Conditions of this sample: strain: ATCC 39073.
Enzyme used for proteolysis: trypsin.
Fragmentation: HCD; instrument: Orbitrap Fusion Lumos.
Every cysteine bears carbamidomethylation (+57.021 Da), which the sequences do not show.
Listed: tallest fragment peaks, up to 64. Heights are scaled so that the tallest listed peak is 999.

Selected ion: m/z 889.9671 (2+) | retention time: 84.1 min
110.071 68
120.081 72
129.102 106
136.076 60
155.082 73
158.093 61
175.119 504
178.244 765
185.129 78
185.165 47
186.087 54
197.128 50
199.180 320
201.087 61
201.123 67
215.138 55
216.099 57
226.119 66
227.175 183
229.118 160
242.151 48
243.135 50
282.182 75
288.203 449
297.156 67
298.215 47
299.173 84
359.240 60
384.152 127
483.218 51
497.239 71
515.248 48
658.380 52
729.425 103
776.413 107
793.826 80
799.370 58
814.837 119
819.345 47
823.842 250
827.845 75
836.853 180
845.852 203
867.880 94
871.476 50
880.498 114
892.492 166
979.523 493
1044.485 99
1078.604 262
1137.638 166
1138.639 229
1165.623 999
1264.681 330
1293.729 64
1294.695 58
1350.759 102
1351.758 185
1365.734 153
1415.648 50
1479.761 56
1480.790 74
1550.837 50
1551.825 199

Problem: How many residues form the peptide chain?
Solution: It contains 17 residues.

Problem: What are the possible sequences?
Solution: IDANTVSVSYAAVELAR
Posterior probability: 0.99

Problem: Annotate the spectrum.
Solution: 175.12 is y1; 359.24 is y3; 658.38 is y6; 729.43 is y7; 892.49 is y8; 979.52 is y9; 1078.60 is y10; 1165.62 is y11; 1264.68 is y12; 1365.73 is y13; 1479.76 is y14; 1550.84 is y15; 229.12 is b2; 515.25 is b5; 158.09 is y1-NH3; 497.24 is b5-H2O; 201.12 is a2; 242.15 is int AAV; 136.08 is immonium Y

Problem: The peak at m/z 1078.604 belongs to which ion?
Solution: m/z: 1078.604 | Ion: y10 | Description: the last 10 residues (VSYAAVELAR), charge 1+

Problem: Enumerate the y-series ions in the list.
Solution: y1, y3, y6, y7, y8, y9, y10, y11, y12, y13, y14 and y15.

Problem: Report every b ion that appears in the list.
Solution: b2 and b5.